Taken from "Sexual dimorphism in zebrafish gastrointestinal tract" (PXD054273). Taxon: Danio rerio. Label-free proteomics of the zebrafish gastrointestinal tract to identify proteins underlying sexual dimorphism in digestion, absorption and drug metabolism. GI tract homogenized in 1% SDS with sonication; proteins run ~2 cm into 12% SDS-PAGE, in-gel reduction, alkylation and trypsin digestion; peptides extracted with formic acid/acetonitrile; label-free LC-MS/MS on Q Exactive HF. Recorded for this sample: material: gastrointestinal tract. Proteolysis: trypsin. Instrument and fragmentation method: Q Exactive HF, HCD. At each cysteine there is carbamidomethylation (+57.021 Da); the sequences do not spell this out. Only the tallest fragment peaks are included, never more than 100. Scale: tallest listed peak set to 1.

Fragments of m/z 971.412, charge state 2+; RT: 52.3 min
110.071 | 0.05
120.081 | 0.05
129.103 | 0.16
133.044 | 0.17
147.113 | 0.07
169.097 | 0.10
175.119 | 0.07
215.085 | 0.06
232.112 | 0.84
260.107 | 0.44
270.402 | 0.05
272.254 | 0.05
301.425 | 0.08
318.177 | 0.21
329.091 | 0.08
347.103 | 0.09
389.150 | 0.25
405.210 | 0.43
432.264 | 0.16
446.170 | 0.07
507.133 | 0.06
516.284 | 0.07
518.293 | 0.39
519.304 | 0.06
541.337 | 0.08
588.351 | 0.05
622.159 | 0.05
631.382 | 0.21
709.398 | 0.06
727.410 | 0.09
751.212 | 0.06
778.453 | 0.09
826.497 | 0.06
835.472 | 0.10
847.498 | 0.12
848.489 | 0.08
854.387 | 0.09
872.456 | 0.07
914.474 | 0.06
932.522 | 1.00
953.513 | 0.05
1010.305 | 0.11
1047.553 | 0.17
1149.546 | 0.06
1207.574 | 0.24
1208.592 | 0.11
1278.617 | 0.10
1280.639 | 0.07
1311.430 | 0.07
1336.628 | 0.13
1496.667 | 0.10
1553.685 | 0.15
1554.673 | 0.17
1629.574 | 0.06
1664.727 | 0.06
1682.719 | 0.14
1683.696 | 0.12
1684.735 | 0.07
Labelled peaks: y1 at 147.113, y3 at 318.177, y4 at 405.210, y5 at 518.293, y6 at 631.382, y7 at 778.453, y8 at 835.472, y9 at 932.522, y10 at 1047.553, y11 at 1207.574, y12 at 1336.628, y13 at 1496.667, y14 at 1553.685, y15 at 1682.719, b2 at 260.107, b3 at 389.150, b4 at 446.170, b8 at 1010.305, b11 at 1311.430, y1-H2O at 129.103, y15-H2O at 1664.727, a1 at 133.044, a2 at 232.112, int. EGC-H2O at 329.091, int. EGC at 347.103, int. GCEC at 507.133, imm. F at 120.081
Putative peptide: CVEGCECDPGFILSGNK (confidence 99%)
Molecular formula: C79H124N22O29S3; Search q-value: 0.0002; From protein: Zonadhesin, like isoform X1 (zanl, A0AC58FX22); Precursor neutral mass: 1940.809 Da; Order not fixed by the main ion series: C1-V2, G15-N16